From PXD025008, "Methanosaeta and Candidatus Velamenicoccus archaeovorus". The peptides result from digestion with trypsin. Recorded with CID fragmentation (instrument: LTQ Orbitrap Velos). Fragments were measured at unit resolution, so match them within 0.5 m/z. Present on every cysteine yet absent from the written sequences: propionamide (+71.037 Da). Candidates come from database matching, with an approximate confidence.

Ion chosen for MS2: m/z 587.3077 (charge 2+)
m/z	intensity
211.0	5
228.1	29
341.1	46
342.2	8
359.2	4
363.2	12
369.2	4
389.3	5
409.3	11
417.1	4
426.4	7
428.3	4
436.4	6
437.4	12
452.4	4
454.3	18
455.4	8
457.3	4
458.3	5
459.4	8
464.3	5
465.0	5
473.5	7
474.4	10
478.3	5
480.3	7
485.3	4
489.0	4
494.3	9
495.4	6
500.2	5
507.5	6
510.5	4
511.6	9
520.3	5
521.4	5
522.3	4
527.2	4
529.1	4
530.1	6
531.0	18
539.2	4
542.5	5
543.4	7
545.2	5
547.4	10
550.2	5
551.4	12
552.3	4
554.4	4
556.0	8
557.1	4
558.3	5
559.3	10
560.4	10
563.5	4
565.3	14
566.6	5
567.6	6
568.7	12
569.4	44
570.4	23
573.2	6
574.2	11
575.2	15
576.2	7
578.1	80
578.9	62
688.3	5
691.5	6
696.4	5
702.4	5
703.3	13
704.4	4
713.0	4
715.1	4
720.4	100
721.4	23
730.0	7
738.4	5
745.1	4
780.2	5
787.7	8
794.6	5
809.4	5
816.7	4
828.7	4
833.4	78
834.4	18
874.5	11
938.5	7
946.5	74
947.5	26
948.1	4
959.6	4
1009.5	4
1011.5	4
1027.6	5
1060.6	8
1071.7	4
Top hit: INLLQNDSEK
Confidence in the match: near certain, 99%
PTMs: none
Monoisotopic mass: 1172.6037 Da
Error: -2.4 ppm
Matched intensity: 54%
Cleavages seen: 7 of 9
Measured neutral mass: 1172.601 Da
Stretches of unproven order: Q5-N6, S8-E9
Fragment matches:
228.1	b2
341.1	b3
363.2	y3
426.4	a4
437.4	b4-NH3
454.3	b4
478.3	y4
531.0	y9^2+
565.3	b5-NH3
574.2	y5-H2O
575.2	y5-NH3
576.2	y5-NH3 M+1
578.1	parent-H2O^2+
696.4	b6
702.4	y6-H2O
703.3	y6-NH3
704.4	y6-NH3 M+1
720.4	y6
721.4	y6 M+1
833.4	y7
834.4	y7 M+1
946.5	y8
947.5	y8 M+1
1009.5	b9-H2O
1027.6	b9
1060.6	y9